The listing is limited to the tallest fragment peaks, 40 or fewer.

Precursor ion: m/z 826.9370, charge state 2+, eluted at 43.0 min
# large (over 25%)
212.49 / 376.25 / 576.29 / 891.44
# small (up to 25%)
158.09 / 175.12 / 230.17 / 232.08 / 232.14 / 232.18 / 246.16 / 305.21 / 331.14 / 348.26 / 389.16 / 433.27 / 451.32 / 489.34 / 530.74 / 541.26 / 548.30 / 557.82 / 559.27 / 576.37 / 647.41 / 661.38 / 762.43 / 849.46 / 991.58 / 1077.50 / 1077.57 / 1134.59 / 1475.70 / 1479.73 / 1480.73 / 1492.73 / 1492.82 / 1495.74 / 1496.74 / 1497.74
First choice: [+304.2071]-AISADSIDGIC[+57.0215]AR, probability 99%
Mods: a TMTpro tag on the N-terminus and carbamidomethylation on C11
Molecular formula: C62[13C]7H118N18[15N]2O24S
Error: +4.3 ppm
Intensity explained: 67%
Backbone bonds with an ion: 10 of 12
Organism: Rattus norvegicus
Stretches of unproven order: I7-D8, I10-C11
Peak labels:
158.09 y1-NH3+
175.12 y1+
232.08 internal-C[+57.0215]A
246.16 y2+
305.21 whole tag
331.14 internal-GIC[+57.0215]
348.26 a1+
376.25 b1+
389.16 y3-NH3+
489.34 b2+
530.74 y10-NH3++
559.27 y5-NH3+
576.29 y5+
576.37 b3+
647.41 b4+
762.43 b5+
849.46 b6+
891.44 y8+
1077.50 y10+
1077.57 b8+
1134.59 b9+

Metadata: Species sampled: Rattus norvegicus. Recorded for this sample: material: whole brain. Cleaved with trypsin. Fragmentation was carried out by HCD, with Orbitrap Fusion as the instrument.